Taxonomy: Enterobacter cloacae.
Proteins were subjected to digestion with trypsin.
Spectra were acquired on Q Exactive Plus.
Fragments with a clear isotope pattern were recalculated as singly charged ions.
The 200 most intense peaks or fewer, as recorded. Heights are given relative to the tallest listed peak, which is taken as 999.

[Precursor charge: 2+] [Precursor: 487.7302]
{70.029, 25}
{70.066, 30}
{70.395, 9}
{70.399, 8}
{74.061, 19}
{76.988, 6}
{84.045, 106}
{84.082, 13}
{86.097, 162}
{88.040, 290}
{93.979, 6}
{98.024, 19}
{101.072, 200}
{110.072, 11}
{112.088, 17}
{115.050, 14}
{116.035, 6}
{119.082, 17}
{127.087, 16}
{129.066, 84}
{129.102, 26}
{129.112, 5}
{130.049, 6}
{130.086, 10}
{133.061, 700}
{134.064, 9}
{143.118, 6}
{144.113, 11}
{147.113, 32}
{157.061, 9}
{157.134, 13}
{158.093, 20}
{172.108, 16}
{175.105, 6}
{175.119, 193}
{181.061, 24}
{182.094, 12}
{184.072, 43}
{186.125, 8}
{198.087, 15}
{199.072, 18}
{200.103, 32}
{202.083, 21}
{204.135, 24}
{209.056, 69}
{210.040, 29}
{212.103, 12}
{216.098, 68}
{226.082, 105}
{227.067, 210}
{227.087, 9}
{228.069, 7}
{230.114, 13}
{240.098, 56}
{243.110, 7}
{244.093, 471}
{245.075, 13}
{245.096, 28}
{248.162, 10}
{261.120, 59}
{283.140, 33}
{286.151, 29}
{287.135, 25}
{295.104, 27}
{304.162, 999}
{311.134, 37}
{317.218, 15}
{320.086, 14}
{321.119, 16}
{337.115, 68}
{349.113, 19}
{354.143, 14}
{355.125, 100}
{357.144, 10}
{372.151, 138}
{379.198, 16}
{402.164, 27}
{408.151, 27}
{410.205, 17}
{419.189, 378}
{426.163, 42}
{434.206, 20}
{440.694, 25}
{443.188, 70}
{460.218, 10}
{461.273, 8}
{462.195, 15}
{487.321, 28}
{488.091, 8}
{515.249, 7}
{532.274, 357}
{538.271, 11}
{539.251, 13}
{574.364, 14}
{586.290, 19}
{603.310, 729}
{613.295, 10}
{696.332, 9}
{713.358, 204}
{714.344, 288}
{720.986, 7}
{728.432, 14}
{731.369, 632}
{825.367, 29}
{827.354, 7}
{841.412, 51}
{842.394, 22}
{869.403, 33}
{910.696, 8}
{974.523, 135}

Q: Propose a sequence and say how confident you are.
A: DQQAIDER 0.99

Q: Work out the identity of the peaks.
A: 175.119 y1, 304.162 y2, 419.189 y3, 532.274 y4, 603.310 y5, 731.369 y6, 244.093 b2, 372.151 b3, 443.188 b4, 158.093 y1-NH3, 286.151 y2-H2O, 287.135 y2-NH3, 402.164 y3-NH3, 515.249 y4-NH3, 586.290 y5-NH3, 713.358 y6-H2O, 714.344 y6-NH3, 841.412 y7-H2O, 842.394 y7-NH3, 226.082 b2-H2O, 227.067 b2-NH3, 354.143 b3-H2O, 355.125 b3-NH3, 426.163 b4-NH3, 539.251 b5-NH3, 88.040 a1, 216.098 a2, 172.108 internal QA-CO, 200.103 internal QA, 245.075 internal DE, 84.045 immonium E-H2O, 86.097 immonium L/I, 101.072 immonium Q, 112.088 immonium R-NH3, 129.112 immonium R, 227.087 b2-H2O M+1, 228.069 b2-NH3 M+1, 245.096 b2 M+1

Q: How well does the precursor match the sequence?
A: theoretical_mz=487.7305; error=-0.7 ppm.

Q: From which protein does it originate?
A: UPF0304 protein HWQ14_12060 (HWQ14_12060, A0A7H8UEU1), residues 81 to 88.

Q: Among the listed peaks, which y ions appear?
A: y1, y2, y3, y4, y5 and y6.

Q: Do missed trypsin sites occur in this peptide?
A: No missed cleavages.